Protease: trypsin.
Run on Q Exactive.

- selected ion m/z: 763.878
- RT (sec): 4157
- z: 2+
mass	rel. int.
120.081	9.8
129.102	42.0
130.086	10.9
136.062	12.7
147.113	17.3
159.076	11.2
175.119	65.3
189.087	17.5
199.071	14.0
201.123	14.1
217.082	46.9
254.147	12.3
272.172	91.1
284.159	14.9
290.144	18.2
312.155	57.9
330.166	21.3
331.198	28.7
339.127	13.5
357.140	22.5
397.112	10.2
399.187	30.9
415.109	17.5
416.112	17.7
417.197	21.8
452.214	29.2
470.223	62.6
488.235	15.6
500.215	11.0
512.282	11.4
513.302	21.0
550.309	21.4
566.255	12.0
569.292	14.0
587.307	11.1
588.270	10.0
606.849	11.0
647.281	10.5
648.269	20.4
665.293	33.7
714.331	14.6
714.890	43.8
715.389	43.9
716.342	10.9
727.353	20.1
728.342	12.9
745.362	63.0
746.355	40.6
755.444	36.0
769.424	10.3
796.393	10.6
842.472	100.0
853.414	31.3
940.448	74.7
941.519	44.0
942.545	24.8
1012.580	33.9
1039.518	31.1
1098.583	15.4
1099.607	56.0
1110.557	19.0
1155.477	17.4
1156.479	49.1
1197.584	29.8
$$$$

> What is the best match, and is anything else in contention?
DTISAVSGGKLS(ph)PSK
Confidence: 0.98
Not ruled out: none

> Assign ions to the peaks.
129.102 [y1-H2O], 130.086 [y1-NH3], 147.113 [y1], 159.076 [int. SA], 189.087 [a2], 199.071 [b2-H2O], 201.123 [int. IS], 217.082 [b2], 312.155 [b3-H2O], 330.166 [b3], 331.198 [y3], 399.187 [b4-H2O], 417.197 [b4], 470.223 [b5-H2O], 488.235 [b5], 513.302 [y5-H3PO4], 550.309 [y12-H3PO4^2], 569.292 [b6-H2O], 587.307 [b6], 606.849 [y13-H3PO4^2], 714.890 [precursor-H3PO4^2], 715.389 [precursor-H3PO4^2 13C], 755.444 [y8-H3PO4], 796.393 [y7], 842.472 [y9-H3PO4], 853.414 [y8], 940.448 [y9], 1012.580 [y11-H3PO4], 1039.518 [y10], 1098.583 [b12-H3PO4], 1099.607 [y12-H3PO4], 1110.557 [y11], 1197.584 [y12]